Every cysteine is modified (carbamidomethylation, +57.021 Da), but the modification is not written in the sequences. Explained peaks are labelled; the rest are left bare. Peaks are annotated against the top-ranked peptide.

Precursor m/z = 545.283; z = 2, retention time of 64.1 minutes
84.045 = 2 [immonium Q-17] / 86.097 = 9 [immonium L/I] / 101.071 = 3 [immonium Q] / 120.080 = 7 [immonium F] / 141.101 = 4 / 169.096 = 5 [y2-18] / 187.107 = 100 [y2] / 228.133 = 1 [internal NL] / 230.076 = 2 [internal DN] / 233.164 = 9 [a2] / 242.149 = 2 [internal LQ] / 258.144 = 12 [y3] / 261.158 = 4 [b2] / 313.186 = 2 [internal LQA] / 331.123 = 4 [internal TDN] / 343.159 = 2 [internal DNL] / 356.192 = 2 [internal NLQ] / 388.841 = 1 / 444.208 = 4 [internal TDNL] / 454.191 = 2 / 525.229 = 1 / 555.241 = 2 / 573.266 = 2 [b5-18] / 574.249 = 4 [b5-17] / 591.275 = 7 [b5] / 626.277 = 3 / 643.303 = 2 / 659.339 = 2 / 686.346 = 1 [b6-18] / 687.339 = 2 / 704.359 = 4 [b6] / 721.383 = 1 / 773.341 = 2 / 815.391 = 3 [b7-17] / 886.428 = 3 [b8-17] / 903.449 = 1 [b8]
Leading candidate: LFTDNLQAPA
Probability correct: 0.99
Modified residues: none
Chemical formula: C49H76N12O16
Intensity explained: 89%
Precursor neutral mass: 1088.551 Da
Termini: one end was not made by the enzyme

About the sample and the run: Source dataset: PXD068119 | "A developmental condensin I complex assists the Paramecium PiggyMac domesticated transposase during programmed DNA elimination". Origin (species): Paramecium tetraurelia. The study asks how the Paramecium PiggyMac (Pgm) domesticated transposase and its PgmL partners are targeted during programmed DNA elimination. Proximity labelling proteomes of Pgm and PgmL4a revealed condensin I subunits, and immunoprecipitations of a developmental condensin tested its physical links to the cleavage machinery. Enzyme: trypsin. Note that the instrument was timsTOF Pro 2.